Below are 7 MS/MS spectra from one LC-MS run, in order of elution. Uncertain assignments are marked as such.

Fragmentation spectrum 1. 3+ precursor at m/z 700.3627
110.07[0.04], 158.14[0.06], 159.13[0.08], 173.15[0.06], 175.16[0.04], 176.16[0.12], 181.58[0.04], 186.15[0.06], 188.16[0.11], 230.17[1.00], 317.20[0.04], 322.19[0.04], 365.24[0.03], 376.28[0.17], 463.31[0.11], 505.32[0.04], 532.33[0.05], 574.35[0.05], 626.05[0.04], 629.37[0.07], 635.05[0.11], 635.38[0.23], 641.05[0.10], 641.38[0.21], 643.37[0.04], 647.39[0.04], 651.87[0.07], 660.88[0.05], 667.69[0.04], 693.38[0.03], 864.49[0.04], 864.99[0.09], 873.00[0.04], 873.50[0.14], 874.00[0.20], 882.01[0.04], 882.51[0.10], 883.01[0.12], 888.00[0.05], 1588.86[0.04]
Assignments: 376.28 is y1, 505.32 is y2, 317.20 is b1, 574.35 is b3, 643.37 is b4-H3PO4, 322.19 is b4-H3PO4++, 230.17 is cleaved tag
Call: (tmt)-STRS(ph)IES(ph)SK(tmt)EK(tmt) - 0.45 or (tmt)-STRS(ph)IESS(ph)K(tmt)EK(tmt) - 0.35
Positional isomers that this scan does not fully resolve.

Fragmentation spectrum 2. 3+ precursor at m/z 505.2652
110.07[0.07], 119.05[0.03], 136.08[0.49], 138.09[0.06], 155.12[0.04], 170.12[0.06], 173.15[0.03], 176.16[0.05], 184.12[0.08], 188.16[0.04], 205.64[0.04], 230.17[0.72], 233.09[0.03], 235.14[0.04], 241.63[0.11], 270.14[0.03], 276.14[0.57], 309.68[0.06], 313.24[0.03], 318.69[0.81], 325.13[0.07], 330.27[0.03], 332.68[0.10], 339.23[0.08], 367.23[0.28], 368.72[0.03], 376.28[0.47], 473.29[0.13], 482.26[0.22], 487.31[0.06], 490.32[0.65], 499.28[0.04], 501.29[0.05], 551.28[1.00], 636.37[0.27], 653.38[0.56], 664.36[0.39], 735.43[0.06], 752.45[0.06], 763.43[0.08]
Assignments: 376.28 is y1, 490.32 is y2, 653.38 is y3, 752.45 is y4, 367.23 is b1, 184.12 is b1++, 482.26 is b2, 241.63 is b2++, 325.13 is b3++, 473.29 is y2-NH3, 551.28 is b3-H3PO4, 276.14 is b3-H3PO4++, 664.36 is b4-H3PO4, 332.68 is b4-H3PO4++, 763.43 is b5-H3PO4, 339.23 is a1, 110.07 is immonium H, 136.08 is immonium Y, 230.17 is cleaved tag
Call: (tmt)-HDS(ph)IVYNK(tmt) - 0.98
Intensity explained: 76%; Residues whose order the peaks leave open: none

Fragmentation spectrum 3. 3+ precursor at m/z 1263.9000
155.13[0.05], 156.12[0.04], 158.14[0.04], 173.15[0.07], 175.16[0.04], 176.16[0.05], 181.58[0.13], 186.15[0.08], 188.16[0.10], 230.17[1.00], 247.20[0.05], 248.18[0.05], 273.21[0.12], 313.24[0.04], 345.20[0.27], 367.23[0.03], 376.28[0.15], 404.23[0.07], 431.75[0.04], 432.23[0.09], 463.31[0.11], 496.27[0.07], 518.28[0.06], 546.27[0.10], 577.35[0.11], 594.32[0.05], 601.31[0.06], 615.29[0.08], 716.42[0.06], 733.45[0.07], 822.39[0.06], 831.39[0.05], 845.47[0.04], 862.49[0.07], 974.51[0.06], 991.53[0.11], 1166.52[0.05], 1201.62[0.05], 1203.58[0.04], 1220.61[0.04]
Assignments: 376.28 is y1, 463.31 is y2, 577.35 is y3, 733.45 is y4, 367.23 is y4++, 862.49 is y5, 431.75 is y5++, 991.53 is y6, 496.27 is y6++, 1220.61 is y8, 345.20 is b1, 432.23 is b2, 546.27 is b3, 716.42 is y4-NH3, 845.47 is y5-NH3, 974.51 is y6-NH3, 1203.58 is y8-NH3, 615.29 is b4-H3PO4, 1201.62 is b7-H3PO4, 601.31 is b7-H3PO4++, 404.23 is a2, 518.28 is a3, 230.17 is cleaved tag
Call: (tmt)-DSNS(ph)NK(tmt)DS(ph)EENVNLNQYNDEERNSK(tmt) - 0.75 or (tmt)-DSNS(ph)NK(tmt)DSEENVNLNQY(ph)NDEERNSK(tmt) - 0.25
Positional isomers that this scan does not fully resolve.

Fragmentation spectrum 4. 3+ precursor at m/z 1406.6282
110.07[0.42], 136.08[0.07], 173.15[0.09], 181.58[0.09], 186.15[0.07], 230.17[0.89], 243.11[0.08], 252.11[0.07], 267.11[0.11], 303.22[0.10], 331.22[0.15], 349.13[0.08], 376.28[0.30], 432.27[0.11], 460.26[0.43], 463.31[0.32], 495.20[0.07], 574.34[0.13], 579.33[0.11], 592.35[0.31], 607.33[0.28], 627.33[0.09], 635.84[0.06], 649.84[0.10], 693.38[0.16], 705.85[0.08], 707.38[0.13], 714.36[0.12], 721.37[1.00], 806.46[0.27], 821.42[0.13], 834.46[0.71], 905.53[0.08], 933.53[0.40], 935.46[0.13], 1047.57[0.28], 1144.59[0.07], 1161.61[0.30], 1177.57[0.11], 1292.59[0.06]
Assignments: 376.28 is y1, 463.31 is y2, 592.35 is y3, 707.38 is y4, 821.42 is y5, 935.46 is y6, 1177.57 is y8, 1292.59 is y9, 331.22 is b1, 460.26 is b2, 607.33 is b3, 721.37 is b4, 834.46 is b5, 933.53 is b6, 1047.57 is b7, 1161.61 is b8, 649.84 is b9++, 714.36 is b10++, 574.34 is y3-H2O, 1144.59 is b8-NH3, 705.85 is b10-NH3++, 303.22 is a1, 432.27 is a2, 579.33 is a3, 693.38 is a4, 806.46 is a5, 905.53 is a6, 243.11 is internal QN, 252.11 is internal NH, 267.11 is internal HE, 495.20 is internal NNHE, 110.07 is immonium H, 136.08 is immonium Y, 230.17 is cleaved tag
Call: (tmt)-TEFNLVNNHEINT(ph)DQNDNNQVYDNQNNDESK(tmt) - 0.60 or (tmt)-TEFNLVNNHEINTDQNDNNQVY(ph)DNQNNDESK(tmt) - 0.40
Positional isomers that this scan does not fully resolve.

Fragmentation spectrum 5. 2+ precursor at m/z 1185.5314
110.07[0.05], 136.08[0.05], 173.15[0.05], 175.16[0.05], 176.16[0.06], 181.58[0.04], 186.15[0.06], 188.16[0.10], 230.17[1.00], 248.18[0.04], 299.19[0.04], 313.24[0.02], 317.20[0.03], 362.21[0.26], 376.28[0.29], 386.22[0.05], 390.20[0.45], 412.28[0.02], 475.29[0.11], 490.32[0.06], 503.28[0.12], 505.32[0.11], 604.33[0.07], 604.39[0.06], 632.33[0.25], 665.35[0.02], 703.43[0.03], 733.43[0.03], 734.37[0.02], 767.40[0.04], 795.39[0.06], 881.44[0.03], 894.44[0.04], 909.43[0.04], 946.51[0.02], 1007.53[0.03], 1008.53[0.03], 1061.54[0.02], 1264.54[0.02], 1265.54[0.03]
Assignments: 376.28 is y1, 490.32 is y2, 703.43 is y4, 946.51 is y6, 1061.54 is y7, 317.20 is b1, 386.22 is b2-H3PO4, 110.07 is immonium H, 230.17 is cleaved tag
Call: (tmt)-SS(ph)FNS(ph)FHLDNENVNK(tmt) - 0.65 or (tmt)-S(ph)SFNS(ph)FHLDNENVNK(tmt) - 0.25
Positional isomers that this scan does not fully resolve.

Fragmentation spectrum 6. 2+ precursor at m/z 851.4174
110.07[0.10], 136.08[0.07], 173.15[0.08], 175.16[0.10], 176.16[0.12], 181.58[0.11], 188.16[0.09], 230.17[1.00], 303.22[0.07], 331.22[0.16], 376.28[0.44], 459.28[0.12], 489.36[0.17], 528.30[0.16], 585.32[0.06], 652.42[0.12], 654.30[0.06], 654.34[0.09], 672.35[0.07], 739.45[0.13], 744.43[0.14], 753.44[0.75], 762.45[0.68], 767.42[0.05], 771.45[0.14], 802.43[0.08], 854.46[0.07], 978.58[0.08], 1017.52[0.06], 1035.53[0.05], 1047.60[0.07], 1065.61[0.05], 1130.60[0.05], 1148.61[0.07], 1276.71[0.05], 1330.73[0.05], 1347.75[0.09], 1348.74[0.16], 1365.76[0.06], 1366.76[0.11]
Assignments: 376.28 is y1, 489.36 is y2, 652.42 is y3, 739.45 is y4, 331.22 is b1, 459.28 is b2, 978.58 is y7-H3PO4, 528.30 is b3-H3PO4, 585.32 is b4-H3PO4, 303.22 is a1, 802.43 is precursor-H3PO4++, 136.08 is immonium Y, 230.17 is cleaved tag
Call: (tmt)-TQS(ph)GS(ph)LSYLK(tmt) - 0.80 or (tmt)-TQS(ph)GSLS(ph)YLK(tmt) - 0.20
Positional isomers that this scan does not fully resolve.

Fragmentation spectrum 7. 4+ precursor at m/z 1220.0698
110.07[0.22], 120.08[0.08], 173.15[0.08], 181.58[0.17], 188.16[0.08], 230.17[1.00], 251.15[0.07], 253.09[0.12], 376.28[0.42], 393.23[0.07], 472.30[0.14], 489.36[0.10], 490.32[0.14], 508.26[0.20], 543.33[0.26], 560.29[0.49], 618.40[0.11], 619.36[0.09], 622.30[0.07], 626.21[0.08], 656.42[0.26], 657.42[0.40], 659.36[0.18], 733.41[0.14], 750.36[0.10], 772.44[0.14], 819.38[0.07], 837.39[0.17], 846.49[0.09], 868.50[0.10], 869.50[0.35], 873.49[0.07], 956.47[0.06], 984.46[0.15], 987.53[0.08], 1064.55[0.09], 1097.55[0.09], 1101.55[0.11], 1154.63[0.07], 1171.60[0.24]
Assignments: 376.28 is y1, 490.32 is y2, 619.36 is y3, 733.41 is y4, 846.49 is y5, 393.23 is b1, 508.26 is b2, 622.30 is b3, 750.36 is b4, 837.39 is b5, 984.46 is b6, 1097.55 is b7, 819.38 is b5-H2O, 956.47 is a6, 110.07 is immonium H, 120.08 is immonium F, 230.17 is cleaved tag
Call: (tmt)-YDNQSFLS(ph)TGSDK(tmt)YGEQENSVLLHDEEDEYINENK(tmt) - 0.20 or (tmt)-YDNQSFLSTGSDK(tmt)YGEQENS(ph)VLLHDEEDEYINENK(tmt) - 0.15 or (tmt)-YDNQSFLSTGS(ph)DK(tmt)YGEQENSVLLHDEEDEYINENK(tmt) - 0.15 or (tmt)-YDNQSFLST(ph)GSDK(tmt)YGEQENSVLLHDEEDEYINENK(tmt) - 0.15
Positional isomers that this scan does not fully resolve.

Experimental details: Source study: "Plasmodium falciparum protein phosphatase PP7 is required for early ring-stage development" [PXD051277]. The sample material stems from Plasmodium falciparum 3D7. Sample conditions: strain: 3D7 DiCre PP7-HA:loxP; material: schizonts (saponin-lysed parasite pellet); medium: RPMI 1640 with Albumax II in human erythrocytes; extract: SMOAC phosphopeptide enrichment, basic reversed-phase fractionation; tmt channels: vehicle (DMSO) vs rapamycin-induced PP7 disruption, 5 each; fraction: fraction 4. Proteins were proteolysed with trypsin. Precursors were fragmented using HCD; instrument: Orbitrap Eclipse.